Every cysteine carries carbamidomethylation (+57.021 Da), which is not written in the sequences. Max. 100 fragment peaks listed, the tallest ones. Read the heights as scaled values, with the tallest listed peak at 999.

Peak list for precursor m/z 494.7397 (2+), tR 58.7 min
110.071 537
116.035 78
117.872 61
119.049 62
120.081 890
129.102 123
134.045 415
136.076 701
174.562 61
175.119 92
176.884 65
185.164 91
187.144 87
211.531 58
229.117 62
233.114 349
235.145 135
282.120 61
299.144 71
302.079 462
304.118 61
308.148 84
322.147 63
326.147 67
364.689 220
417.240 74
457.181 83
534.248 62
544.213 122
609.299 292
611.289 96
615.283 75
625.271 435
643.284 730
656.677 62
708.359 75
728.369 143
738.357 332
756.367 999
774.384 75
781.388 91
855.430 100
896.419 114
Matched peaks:
ion	m/z
y1 +D	134.045
y2 +V	233.114
b4	457.181
b5 +S	544.213
b6 +V	643.284
b6^2+	322.147
b7 +L	756.367
b8 +V	855.430
y1-18	116.035
y7-18	708.359
b6-18	625.271
b7-18	738.357
a7	728.369
int. GHS	282.120
Imm-H	110.071
Imm-F	120.081
First choice: FDGHSVLVD
Chance of being right: 0.99
Formula: C44H65N11O15 | Calculated monoisotopic mass: 987.4662 Da | Error: -1.3 ppm | Bond coverage: 5 of 8

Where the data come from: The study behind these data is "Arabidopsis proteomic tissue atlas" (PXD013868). The sample was sourced from Arabidopsis thaliana. Tissues homogenized, trypsin digested; full proteome fractionated by hydrophilic strong anion exchange (24 fractions), phosphopeptides IMAC-enriched and basic RP fractionated; native SEC (Superose 6, 80 fractions); DDA on Q Exactive HF. Conditions of this sample: strain: Columbia-0; genotype: wild type. Digestion enzyme: trypsin. Recorded with HCD fragmentation (instrument: Q Exactive HF).